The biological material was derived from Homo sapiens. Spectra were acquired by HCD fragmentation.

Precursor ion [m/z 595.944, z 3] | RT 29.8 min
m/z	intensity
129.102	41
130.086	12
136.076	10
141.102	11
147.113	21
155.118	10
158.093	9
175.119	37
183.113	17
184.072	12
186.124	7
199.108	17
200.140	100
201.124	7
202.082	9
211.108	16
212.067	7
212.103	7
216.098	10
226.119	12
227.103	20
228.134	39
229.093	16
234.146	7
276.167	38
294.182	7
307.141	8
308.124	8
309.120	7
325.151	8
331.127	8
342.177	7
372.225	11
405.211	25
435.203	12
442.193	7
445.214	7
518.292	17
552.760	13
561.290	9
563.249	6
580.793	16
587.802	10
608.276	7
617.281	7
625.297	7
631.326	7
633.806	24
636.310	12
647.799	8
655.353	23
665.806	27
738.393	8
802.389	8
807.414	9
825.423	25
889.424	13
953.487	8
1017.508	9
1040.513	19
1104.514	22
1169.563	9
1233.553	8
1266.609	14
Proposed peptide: NLNNPESQSM(ox)HLETR (very strong, 99%)
Monoisotopic mass: 1784.8112 Da | Matched intensity: 65% | Species: Homo sapiens | Residues the ladder does not order: N1-L2, S7-Q8
Fragment ions:
a2	200.140
b2	228.134
y2	276.167
y1	175.119
y11^2+	665.806
y3	405.211
y7-CH4SO	825.423
y11-CH4SO^2+	633.806
y5	655.353
y9	1104.514
int(PE)	227.103
y9-CH4SO	1040.513
y4	518.292
int(PE-CO)	199.108
b2-NH3	211.108
int(NN)	229.093
y11-CH4SO	1266.609
y9^2+	552.760
y7	889.424
int(SQ)	216.098
y10-CH4SO	1169.563
y1-NH3	158.093
b3-NH3	325.151
y10	1233.553
y8-CH4SO	953.487
y6-CH4SO	738.393
y6	802.389
y10-H2O^2+	608.276
y7^2+	445.214
int(NP)	212.103
int(PESQ)	442.193
y10^2+	617.281
b3	342.177